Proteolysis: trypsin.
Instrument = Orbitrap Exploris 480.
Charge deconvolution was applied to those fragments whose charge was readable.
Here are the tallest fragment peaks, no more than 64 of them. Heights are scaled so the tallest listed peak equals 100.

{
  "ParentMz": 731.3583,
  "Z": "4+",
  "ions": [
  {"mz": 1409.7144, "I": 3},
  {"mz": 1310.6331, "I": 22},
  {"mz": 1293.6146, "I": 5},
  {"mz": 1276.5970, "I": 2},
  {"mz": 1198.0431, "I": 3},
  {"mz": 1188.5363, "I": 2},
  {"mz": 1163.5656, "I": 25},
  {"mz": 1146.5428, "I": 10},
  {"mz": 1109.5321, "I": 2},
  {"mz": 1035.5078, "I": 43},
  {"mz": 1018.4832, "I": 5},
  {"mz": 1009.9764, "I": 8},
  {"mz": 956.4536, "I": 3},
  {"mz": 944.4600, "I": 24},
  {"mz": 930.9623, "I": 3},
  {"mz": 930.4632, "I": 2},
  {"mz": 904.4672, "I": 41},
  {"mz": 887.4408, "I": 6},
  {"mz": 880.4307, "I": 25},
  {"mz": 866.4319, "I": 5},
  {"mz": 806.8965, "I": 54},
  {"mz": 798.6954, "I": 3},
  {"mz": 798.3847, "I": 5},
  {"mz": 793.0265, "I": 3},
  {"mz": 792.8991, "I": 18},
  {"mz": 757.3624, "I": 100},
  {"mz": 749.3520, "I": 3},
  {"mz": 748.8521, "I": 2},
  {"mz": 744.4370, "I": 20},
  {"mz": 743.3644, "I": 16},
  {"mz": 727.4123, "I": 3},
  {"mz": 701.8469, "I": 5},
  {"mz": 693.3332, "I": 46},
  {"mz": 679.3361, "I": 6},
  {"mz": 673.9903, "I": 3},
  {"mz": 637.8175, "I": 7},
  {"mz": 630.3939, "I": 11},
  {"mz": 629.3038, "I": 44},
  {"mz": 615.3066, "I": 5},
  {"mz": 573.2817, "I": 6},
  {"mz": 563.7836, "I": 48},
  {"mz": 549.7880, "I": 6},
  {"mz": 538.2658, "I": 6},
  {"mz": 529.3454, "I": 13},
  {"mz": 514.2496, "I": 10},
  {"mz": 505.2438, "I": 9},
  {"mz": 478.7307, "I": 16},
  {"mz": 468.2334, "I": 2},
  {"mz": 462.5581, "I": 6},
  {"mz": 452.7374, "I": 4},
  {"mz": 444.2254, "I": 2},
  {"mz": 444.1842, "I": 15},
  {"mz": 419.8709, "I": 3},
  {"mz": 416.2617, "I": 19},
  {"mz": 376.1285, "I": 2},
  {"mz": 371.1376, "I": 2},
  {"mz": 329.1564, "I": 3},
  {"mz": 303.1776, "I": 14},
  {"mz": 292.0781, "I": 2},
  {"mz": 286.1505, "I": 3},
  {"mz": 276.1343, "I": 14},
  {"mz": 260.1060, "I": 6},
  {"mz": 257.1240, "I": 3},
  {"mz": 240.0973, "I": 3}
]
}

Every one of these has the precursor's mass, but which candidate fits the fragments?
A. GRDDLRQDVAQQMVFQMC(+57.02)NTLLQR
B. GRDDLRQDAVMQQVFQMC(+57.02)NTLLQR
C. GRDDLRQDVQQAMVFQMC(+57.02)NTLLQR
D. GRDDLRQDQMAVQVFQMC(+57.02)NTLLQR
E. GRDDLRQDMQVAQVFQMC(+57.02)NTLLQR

It is B, GRDDLRQDAVMQQVFQMC(+57.02)NTLLQR. Compare the matched b and y ions: 24 for A, 29 for B, 23 for C, 25 for D and 25 for E.

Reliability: firm
Peak assignments: 757.36 (b13++) | 806.90 (b14++) | 563.78 (b10++) | 693.33 (b12++) | 629.30 (b11++) | 1035.51 (y8) | 904.47 (y7) | 880.43 (b15++) | 1163.57 (y9) | 944.46 (b16++) | 1310.63 (y10) | 744.44 (y6) | 416.26 (y3) | 478.73 (b8++) | 444.18 (b4) | 276.13 (internal FQ) | 303.18 (y2) | 529.35 (y4) | 630.39 (y5) | 514.25 (b9++) | 1146.54 (y9-NH3) | 505.24 (b13+++) | 1009.98 (b17++) | 538.27 (b14+++) | 260.11 (internal MQ) | 887.44 (y7-NH3) | 462.56 (b12+++) | 573.28 (y9-H2O++) | 1293.61 (y10-NH3) | 798.38 (b14-NH3++) | 1018.48 (y8-NH3) | 452.74 (y7++) | 257.12 (internal QQ) | 798.70 (b20+++) | 419.87 (b11+++) | 749.35 (b13-NH3++ isotope) | 956.45 (b8) | 727.41 (y6-NH3) | 286.15 (y2-NH3) | 329.16 (b3) | 1409.71 (y11) | 444.23 (y7-NH3++) | 1188.54 (b20-H2O++) | 292.08 (internal MC(+57.02)) | 376.13 (internal C(+57.02)NT) | 748.85 (b13-NH3++) | 1109.53 (b10-NH3)